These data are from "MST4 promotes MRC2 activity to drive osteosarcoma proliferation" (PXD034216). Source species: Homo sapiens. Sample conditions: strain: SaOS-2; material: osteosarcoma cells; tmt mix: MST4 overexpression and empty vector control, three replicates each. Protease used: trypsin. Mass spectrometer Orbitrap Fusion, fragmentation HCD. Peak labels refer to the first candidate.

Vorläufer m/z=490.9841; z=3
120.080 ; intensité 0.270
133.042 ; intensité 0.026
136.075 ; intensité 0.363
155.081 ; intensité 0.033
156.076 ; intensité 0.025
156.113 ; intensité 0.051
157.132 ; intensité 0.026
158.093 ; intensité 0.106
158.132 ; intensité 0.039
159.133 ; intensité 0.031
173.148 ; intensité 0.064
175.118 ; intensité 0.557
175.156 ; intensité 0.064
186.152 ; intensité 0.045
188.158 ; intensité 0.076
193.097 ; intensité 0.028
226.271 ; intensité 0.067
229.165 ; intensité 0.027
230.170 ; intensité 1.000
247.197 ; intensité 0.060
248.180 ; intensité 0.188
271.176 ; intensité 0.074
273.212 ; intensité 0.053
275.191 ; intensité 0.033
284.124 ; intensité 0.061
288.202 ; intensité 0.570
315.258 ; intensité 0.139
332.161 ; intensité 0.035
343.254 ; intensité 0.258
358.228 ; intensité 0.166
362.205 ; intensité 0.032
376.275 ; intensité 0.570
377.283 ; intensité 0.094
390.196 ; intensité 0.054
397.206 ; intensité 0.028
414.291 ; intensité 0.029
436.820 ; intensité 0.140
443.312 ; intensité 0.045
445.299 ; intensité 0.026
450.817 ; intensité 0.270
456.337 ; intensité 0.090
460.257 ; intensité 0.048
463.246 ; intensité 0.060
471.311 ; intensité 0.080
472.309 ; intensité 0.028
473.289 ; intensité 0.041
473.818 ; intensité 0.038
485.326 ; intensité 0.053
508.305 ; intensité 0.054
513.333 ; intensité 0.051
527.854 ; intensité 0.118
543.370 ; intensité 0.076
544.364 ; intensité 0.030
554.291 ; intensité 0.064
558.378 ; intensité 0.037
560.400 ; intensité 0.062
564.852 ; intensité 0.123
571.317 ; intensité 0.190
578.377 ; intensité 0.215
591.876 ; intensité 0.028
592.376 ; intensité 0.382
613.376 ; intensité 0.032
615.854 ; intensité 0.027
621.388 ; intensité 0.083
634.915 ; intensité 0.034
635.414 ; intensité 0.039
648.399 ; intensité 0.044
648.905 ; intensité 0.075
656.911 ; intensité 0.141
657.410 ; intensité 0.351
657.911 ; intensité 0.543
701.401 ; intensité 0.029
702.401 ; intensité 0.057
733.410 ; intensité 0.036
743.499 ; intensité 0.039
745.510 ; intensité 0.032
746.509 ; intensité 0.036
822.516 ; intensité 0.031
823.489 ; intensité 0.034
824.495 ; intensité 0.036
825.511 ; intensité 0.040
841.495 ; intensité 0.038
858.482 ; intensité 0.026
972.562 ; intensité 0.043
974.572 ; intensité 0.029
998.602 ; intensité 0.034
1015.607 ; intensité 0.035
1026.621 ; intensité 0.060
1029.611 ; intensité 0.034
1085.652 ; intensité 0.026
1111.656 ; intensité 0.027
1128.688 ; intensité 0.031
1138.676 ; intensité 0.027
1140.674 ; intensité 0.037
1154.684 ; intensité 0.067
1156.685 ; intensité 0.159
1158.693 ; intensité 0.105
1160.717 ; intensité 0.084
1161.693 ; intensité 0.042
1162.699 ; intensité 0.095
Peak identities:
158.093 → y1-17
175.118 → y1
230.170 → intact tag
271.176 → y2-17
284.124 → int(PGE)
288.202 → y2
315.258 → a1
343.254 → b1
397.206 → int(PGEL)
450.817 → b4^2
456.337 → b2
508.305 → y7^2
527.854 → b6^2
543.370 → b3
554.291 → y5-17
558.378 → int(LSK(tmt))
564.852 → y8^2
571.317 → y5
592.376 → b7^2
1015.607 → y7
1111.656 → y8-17
1128.688 → y8
Candidate: (tmt)-LLSK(tmt)PGELR
Confidence: very high, 99%
Mods: a TMT 6/10/11-plex tag on the N-terminus and a TMT 6/10/11-plex tag on K4
Monoisotopic mass: 1469.9335 Da
Intensity explained: 41%
Bonds covered: 7 of 8
Measured neutral mass: 1469.930 Da